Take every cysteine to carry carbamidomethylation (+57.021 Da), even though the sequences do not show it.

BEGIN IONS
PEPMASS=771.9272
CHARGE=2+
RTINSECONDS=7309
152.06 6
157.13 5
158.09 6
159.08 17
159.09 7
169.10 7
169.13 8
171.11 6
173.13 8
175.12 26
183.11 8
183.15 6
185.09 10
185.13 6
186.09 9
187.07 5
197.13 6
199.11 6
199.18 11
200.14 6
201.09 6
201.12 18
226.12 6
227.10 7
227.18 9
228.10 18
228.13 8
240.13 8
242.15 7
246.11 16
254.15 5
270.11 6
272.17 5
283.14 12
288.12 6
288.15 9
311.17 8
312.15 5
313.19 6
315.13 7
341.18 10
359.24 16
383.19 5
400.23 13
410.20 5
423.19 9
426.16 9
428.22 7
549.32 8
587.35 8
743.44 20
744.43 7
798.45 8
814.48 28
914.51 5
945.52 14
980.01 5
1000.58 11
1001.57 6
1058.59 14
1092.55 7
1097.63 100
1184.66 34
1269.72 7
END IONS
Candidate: SASLSPSVAGVLDALR (0.99)
Elemental formula: C66H115N19O23
Monoisotopic mass: 1541.8413 Da
Bond coverage: 10 of 15
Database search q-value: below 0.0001
From protein: Transcriptional regulator, LysR family (SPO2879, Q5LPG9)
Protein positions: 282-297
Organism: Ruegeria pomeroyi
Order not shown by the fragments: S1-A2, S7-V8, G10-V11, L12-D13, A14-L15
Assignments: y11 = 1097.63, y12 = 1184.66, y8 = 814.48, y1 = 175.12, y7 = 743.44, internal-SL = 201.12, b3-H2O = 228.10, b2 = 159.08, y3 = 359.24, b3 = 246.11, y10 = 1000.58, b4-H2O = 341.18, internal-SP = 185.09, internal-SLS = 288.15, y11++ = 549.32, internal-VAG = 228.13, internal-SL-H2O = 183.11, internal-SL-CO = 173.13, y5 = 587.35, b5-H2O = 428.22, internal-AL = 185.13, internal-VA = 171.11, y1-NH3 = 158.09, internal-DA = 187.07, internal-AL-CO = 157.13

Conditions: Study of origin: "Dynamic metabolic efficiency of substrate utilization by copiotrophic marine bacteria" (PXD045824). The study's record names Alteromonas macleodii and Ruegeria pomeroyi DSS-3. Enzymatic digestion was performed using trypsin. Instrument | Orbitrap Fusion.